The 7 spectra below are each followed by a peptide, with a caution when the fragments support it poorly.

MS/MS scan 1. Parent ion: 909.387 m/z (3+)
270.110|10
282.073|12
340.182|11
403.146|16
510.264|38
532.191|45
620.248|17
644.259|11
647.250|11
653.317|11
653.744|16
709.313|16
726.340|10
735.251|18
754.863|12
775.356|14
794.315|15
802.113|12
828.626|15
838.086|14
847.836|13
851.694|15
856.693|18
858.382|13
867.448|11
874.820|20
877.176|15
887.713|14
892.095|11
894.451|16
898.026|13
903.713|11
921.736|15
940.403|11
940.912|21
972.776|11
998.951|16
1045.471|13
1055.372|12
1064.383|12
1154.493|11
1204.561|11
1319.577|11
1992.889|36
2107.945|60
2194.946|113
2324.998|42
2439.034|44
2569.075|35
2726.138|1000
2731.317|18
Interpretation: ASEDESDLEDEEEKSQEDTEQKR
Confidence in the match: probable
Lower-ranked matches: none
Fragment ions: prec (2726.138), y18 (2194.946), y17 (2107.945), b5 (532.191), y20 (2439.034), y16 (1992.889), y15(2+) isotope (940.912), y21(3+) (856.693), b4 (403.146), y17-18(2+) (1045.471), prec-17(3+) (903.713), y15(2+) (940.403), b3-18 (270.110)

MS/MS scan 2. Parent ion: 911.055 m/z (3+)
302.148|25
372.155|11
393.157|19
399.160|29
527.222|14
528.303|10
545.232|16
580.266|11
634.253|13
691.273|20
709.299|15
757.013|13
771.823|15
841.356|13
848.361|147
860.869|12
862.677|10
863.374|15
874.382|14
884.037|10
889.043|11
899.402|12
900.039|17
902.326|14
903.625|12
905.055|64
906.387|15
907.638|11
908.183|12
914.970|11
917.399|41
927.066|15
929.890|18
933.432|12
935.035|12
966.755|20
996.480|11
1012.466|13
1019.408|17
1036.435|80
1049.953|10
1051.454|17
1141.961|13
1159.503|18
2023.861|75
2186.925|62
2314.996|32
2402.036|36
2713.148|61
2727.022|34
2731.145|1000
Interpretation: GSNASQYDNVPGGESEHGASAEEGPER
Confidence in the match: uncertain
Lower-ranked matches: none
Fragment ions: prec (2731.145), y17(2+) (848.361), b10 (1036.435), y20 (2023.861), prec-18(3+) (905.055), y21 (2186.925), y23 (2402.036), y22 (2314.996), b5-18 (399.160), b7-17 (691.273), b10-17 (1019.408), b6 (545.232), y8 (874.382), b6-18 (527.222)

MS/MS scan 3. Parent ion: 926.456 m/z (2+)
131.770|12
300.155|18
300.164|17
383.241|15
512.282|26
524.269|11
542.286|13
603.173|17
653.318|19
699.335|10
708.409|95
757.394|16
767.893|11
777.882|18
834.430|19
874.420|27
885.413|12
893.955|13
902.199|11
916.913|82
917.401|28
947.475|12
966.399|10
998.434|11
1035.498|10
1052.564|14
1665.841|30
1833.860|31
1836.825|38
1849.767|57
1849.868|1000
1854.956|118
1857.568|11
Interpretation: DALLEEEESQPVEVHK
Confidence in the match: probable
Lower-ranked matches: none
Fragment ions: y6 (708.409), y14 (1665.841), y4 (512.282), b6-18 (653.318), b3 (300.155), y3 (383.241), b5 (542.286), b5-18 (524.269), b9-18 (998.434), y9-17 (1035.498)

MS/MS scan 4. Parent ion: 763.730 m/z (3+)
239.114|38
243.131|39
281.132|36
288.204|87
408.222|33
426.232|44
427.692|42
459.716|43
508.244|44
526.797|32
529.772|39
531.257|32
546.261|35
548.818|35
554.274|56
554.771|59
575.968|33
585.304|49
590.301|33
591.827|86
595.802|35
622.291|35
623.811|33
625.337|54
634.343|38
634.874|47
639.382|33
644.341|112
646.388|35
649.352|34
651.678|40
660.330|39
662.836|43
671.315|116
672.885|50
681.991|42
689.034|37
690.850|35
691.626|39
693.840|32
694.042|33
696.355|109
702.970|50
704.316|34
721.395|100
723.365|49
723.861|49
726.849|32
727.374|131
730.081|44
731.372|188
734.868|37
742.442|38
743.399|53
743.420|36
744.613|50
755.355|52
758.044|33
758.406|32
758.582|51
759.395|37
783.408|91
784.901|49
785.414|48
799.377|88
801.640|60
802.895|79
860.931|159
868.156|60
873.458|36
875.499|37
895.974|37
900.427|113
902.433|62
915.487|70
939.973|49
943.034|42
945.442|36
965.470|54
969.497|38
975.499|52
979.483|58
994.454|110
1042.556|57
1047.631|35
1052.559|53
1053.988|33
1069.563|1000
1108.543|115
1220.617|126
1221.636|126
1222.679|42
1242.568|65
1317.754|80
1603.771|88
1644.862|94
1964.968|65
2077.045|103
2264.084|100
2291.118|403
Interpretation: FRWENNFLIPGLASGSPDLR
Confidence in the match: probable
Lower-ranked matches: none
Fragment ions: y11 (1069.563), y7 (731.372), b9 (1220.617), y6 (644.341), b7 (994.454), y2 (288.204), y12(2+) (591.827), y9 (915.487), b8(2+) isotope (554.771), b8(2+) (554.274), int PGLAS (426.232), prec-17(3+) (758.044)

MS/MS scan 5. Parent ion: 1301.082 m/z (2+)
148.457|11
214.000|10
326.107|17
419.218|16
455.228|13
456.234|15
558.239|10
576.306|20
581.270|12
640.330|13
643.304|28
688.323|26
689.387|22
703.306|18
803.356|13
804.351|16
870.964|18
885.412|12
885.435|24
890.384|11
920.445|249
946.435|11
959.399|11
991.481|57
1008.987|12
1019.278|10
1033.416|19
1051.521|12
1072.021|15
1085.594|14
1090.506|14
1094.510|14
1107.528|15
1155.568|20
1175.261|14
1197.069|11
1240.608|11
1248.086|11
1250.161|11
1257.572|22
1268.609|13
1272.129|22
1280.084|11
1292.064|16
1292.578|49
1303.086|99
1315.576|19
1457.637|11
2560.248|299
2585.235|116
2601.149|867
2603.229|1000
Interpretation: NASSISQDSWEQNYAPGEGFQSAK
Confidence in the match: probable
Lower-ranked matches: none
Fragment ions: prec (2601.149), y9 (920.445), y10 (991.481), prec-17(2+) (1292.578), b7 (688.323), prec-18(2+) (1292.064), b5-18 (455.228), b8 (803.356), b9 (890.384)

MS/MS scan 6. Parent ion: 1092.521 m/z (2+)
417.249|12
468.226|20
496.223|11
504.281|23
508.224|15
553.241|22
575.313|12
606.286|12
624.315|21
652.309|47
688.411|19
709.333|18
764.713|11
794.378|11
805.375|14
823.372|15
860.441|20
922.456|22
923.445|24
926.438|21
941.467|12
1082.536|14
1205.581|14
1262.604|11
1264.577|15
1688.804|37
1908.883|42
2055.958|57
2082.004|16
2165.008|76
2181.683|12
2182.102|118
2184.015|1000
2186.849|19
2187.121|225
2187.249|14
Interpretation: GAFGYGVGGGVGGGAC[+57.0215]GDLASEIR
Confidence in the match: secure
Lower-ranked matches: none
Fragment ions: prec (2184.015), y22 (2055.958), b7 (652.309), y21 (1908.883), y19 (1688.804), y4 (504.281), b11 (922.456), b6 (553.241), a7 (624.315), y20(2+) (926.438), y8 (860.441), a5 (468.226), y6 (688.411), b8 (709.333), b10 (823.372), y12 (1205.581), b10-18 (805.375), y5 (575.313), y3 (417.249), y13 (1262.604), b5 (496.223)

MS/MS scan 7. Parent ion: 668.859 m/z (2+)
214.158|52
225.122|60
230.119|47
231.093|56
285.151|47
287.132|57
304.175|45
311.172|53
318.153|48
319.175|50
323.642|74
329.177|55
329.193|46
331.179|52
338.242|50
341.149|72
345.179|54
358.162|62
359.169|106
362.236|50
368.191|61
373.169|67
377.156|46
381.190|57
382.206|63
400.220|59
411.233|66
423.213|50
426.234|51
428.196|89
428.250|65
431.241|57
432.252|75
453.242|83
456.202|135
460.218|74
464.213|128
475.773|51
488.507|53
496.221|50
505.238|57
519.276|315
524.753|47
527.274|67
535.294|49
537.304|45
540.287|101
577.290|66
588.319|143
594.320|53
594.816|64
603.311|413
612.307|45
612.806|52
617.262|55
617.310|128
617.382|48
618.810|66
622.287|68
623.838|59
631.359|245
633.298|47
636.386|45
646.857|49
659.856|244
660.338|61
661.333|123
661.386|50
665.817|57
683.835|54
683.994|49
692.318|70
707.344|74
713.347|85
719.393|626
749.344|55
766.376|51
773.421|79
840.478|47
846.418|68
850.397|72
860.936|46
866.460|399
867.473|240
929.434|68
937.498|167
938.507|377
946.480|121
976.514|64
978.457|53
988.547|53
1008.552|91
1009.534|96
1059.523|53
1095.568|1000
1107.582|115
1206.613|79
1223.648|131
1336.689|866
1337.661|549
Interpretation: IQSAAFSISADVK
Confidence in the match: secure
Lower-ranked matches: none
Fragment ions: y11 (1095.568), y7 (719.393), y12-18(2+) (603.311), y8 (866.460), y5 (519.276), prec-18(2+) (659.856), y9 (937.498), y12 (1223.648), y10 (1008.552), b5-18 (453.242), y12-17 (1206.613), y4 (432.252), int SADV (373.169), b10 (976.514), b4-18 (382.206), prec-17(2+) (660.338), b2-17 (225.122), b4 (400.220), b3 (329.177), b3-18 (311.172), a2 (214.158), y12(2+) isotope (612.806), y12(2+) (612.307)

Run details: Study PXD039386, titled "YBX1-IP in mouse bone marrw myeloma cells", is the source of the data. In terms of species, the sample is from Mus musculus. Proteins interacting with YBX1 were immunoprecipitated from total lysate of mouse bone marrow myeloma cells using a YBX1 antibody and identified by mass spectrometry. The proteins were cleaved with trypsin. Data were collected with CID fragmentation on Q Exactive HF.